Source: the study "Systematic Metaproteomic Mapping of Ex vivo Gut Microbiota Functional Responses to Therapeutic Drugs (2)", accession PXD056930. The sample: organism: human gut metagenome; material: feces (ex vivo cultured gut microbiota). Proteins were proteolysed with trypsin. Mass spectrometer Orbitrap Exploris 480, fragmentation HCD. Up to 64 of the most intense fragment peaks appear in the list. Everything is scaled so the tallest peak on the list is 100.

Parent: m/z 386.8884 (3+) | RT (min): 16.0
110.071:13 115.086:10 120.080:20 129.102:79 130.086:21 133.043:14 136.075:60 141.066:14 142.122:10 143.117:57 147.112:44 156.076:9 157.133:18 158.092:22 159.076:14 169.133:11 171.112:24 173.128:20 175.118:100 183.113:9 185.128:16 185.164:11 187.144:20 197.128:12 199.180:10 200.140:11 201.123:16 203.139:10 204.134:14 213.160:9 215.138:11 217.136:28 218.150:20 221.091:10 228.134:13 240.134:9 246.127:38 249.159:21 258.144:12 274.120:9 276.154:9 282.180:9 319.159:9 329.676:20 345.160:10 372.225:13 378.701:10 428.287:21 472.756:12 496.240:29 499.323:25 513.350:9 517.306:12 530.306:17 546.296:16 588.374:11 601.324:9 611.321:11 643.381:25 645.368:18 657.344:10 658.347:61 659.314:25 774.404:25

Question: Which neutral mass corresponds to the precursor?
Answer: (m/z − 1.00728) × 3 = 1157.643 Da.

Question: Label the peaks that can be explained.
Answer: y1-NH3 (158.09) | y1 (175.12) | a2 (187.14) | b2-H2O (197.13) | b2 (215.14) | y6-H2O^2 (378.70) | y8^2 (472.76) | y4 (517.31) | y5 (645.37) | y6 (774.40)

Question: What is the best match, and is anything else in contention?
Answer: LTGLEQDKVR (very strong)

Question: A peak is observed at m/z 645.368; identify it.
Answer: m/z 645.368: y5, the last 5 residues (QDKVR), charge 1+.

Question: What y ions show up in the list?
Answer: y1, y4, y5, y6 and y8.

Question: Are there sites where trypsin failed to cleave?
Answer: 1, on the C-terminal side of K8.